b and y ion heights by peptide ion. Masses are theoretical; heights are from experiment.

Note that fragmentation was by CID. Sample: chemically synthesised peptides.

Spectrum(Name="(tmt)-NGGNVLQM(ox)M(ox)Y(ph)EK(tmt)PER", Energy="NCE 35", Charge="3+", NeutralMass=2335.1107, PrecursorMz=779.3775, mz_values=np.array([379.74, 401.23, 671.37, 758.47, 912.51, 968.45, 1059.55, 1081.51]), intensity_values=np.array([20, 10, 20, 999, 10, 20, 10, 20]), ann=["y4++", "b2", "b5", "y4", "b7", "y13++", "b8", "b14++"])

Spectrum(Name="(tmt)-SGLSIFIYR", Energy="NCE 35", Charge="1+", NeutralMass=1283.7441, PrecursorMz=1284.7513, mz_values=np.array([374.22, 451.27, 487.31, 574.34, 598.33, 687.42, 711.42, 798.45, 834.49, 911.53, 947.58, 968.56, 1110.64]), intensity_values=np.array([30, 10, 100, 290, 40, 460, 40, 30, 979, 30, 999, 80, 739]), ann=["b2", "y3", "b3", "b4", "y4", "b5", "y5", "y6", "b6", "y7", "b7", "y8", "b8"])

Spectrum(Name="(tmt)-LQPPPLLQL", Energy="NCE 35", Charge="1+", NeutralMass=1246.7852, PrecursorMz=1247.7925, mz_values=np.array([471.31, 568.37, 583.38, 665.42, 680.43, 777.49, 875.56, 905.55, 988.64, 1116.70]), intensity_values=np.array([130, 30, 50, 10, 190, 999, 70, 30, 190, 160]), ann=["b2", "b3", "y5", "b4", "y6", "y7", "b6", "y8", "b7", "b8"])

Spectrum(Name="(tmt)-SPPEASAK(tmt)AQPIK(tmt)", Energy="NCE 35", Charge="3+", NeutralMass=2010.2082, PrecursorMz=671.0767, mz_values=np.array([317.20, 376.28, 489.36, 571.89, 586.41, 607.41, 613.86, 640.35, 649.38, 686.44, 711.39, 713.41, 714.47, 750.96, 761.94, 785.51, 798.42, 799.49, 818.48, 848.01, 869.46, 1142.77]), intensity_values=np.array([130, 100, 20, 40, 290, 40, 110, 90, 999, 130, 10, 350, 60, 30, 20, 60, 20, 100, 70, 460, 20, 10]), ann=["b1", "y1", "y2", "y6++", "y3", "y7++", "b8++", "b4", "b9++", "y9++", "b5", "b10++", "y4", "y10++", "b11++", "y5", "b6", "y11++", "b12++", "y12++", "b7", "y6"])

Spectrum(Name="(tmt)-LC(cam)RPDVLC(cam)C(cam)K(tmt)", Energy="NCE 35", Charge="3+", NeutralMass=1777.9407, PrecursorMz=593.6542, mz_values=np.array([268.66, 330.20, 343.25, 348.67, 376.28, 378.72, 405.21, 436.24, 485.77, 503.28, 512.26, 536.31, 542.31, 560.79, 622.33, 638.84, 659.39, 696.34, 702.34, 718.85, 756.44, 809.42, 871.47, 908.49, 1083.62, 1120.57]), intensity_values=np.array([10, 60, 30, 20, 100, 10, 10, 999, 90, 50, 20, 190, 80, 80, 50, 10, 20, 200, 70, 40, 10, 140, 30, 290, 10, 20]), ann=["y2++", "b3++", "b1", "y3++", "y1", "b4++", "y4++", "b5++", "b6++", "b2", "y6++", "y2", "b7++", "y7++", "b8++", "y8++", "b3", "y3", "b9++", "y9++", "b4", "y4", "b5", "y5", "b7", "y7"])

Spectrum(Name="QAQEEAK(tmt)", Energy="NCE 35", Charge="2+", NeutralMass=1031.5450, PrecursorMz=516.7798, mz_values=np.array([200.10, 328.16, 353.20, 376.28, 417.23, 447.31, 452.75, 457.20, 576.36, 586.25, 657.28, 705.40, 833.46]), intensity_values=np.array([40, 80, 20, 899, 220, 999, 40, 90, 430, 110, 110, 300, 110]), ann=["b2", "b3", "y4++", "y1", "y5++", "y2", "y6++", "b4", "y3", "b5", "b6", "y4", "y5"])

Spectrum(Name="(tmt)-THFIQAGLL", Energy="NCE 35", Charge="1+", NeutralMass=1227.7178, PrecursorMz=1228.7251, mz_values=np.array([468.28, 614.39, 615.35, 728.43, 856.49, 898.51, 927.52, 984.55, 1097.63]), intensity_values=np.array([90, 10, 280, 330, 539, 90, 480, 410, 999]), ann=["b2", "y6", "b3", "b4", "b5", "y8", "b6", "b7", "b8"])

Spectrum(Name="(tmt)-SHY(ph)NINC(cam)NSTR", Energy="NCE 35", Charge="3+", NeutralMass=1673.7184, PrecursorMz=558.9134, mz_values=np.array([175.12, 227.63, 239.12, 276.17, 317.20, 319.14, 349.15, 363.20, 376.16, 406.17, 432.70, 454.26, 462.71, 477.24, 489.72, 519.73, 599.75, 611.24, 637.27, 656.77, 697.29, 700.29, 750.81, 751.32, 811.33, 864.40, 924.42, 978.44, 1038.46, 1221.47]), intensity_values=np.array([150, 50, 20, 30, 40, 60, 160, 110, 290, 999, 150, 250, 829, 310, 30, 829, 50, 50, 360, 170, 80, 80, 160, 809, 70, 100, 110, 70, 30, 10]), ann=["y1", "b2++", "y4++", "y2", "b1", "y5++", "b3++", "y3", "y6++", "b4++", "y7++", "b2", "b5++", "y4", "y8++", "b6++", "b7++", "y9++", "y5", "b8++", "b3", "b9++", "b10++", "y6", "b4", "y7", "b5", "y8", "b6", "y9"])

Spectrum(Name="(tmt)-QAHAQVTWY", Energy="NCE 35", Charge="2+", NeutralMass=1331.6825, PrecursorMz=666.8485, mz_values=np.array([319.18, 358.23, 368.16, 383.21, 429.27, 432.75, 469.21, 483.27, 566.32, 568.28, 576.31, 637.36, 696.34, 765.42, 767.37, 864.49, 904.43, 965.54, 975.47]), intensity_values=np.array([22, 44, 200, 511, 89, 777, 222, 843, 466, 289, 999, 244, 44, 289, 44, 777, 44, 422, 22]), ann=["b4++", "b1", "y2", "b5++", "b2", "b6++", "y3", "b7++", "b3", "y4", "b8++", "b4", "y5", "b5", "y6", "b6", "y7", "b7", "y8"])